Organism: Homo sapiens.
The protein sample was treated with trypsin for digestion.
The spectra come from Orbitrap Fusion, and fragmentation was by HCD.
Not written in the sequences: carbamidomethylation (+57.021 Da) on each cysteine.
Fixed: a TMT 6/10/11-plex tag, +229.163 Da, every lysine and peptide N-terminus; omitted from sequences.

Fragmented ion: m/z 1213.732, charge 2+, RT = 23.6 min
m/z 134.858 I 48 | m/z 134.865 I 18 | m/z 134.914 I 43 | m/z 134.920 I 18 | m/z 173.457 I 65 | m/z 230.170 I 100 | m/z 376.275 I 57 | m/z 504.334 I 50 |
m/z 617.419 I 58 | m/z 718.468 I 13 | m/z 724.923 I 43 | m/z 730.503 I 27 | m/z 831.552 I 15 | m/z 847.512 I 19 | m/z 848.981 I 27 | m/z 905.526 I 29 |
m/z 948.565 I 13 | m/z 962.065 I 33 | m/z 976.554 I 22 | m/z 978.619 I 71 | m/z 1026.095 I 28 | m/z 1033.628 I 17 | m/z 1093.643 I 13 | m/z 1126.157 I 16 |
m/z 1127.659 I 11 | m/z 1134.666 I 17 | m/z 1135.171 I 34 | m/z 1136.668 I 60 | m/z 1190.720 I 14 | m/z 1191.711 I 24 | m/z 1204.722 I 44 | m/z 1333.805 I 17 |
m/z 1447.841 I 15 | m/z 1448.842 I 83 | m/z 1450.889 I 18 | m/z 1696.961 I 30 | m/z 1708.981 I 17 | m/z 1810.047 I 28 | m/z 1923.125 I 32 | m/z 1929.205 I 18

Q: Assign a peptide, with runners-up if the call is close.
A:
  MKEEKDFTILQK (firm)

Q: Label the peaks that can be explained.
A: y1 = 376.275, y2 = 504.334, y3 = 617.419, y4 = 730.503, y5 = 831.552, y6 = 978.619, y7 = 1093.643, y10 = 1708.981, y11^2 = 1033.628, b2 = 718.468, b3 = 847.512, b4 = 976.554, b5 = 1333.805, b6 = 1448.842, b6^2 = 724.923, b8 = 1696.961, b8^2 = 848.981, b9 = 1810.047, b9^2 = 905.526, b10 = 1923.125, b10^2 = 962.065, b11^2 = 1026.095, a4 = 948.565, p-H2O^2 = 1204.722, intact tag = 230.170

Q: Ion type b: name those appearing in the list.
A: b2, b3, b4, b5, b6, b8, b9, b10 and b11.

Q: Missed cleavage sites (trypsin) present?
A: Total missed: 2 (after K2 and K5).

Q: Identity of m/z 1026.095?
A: The ion b11^2 accounts for m/z 1026.095: the first 11 residues (MKEEKDFTILQ), charge 2+.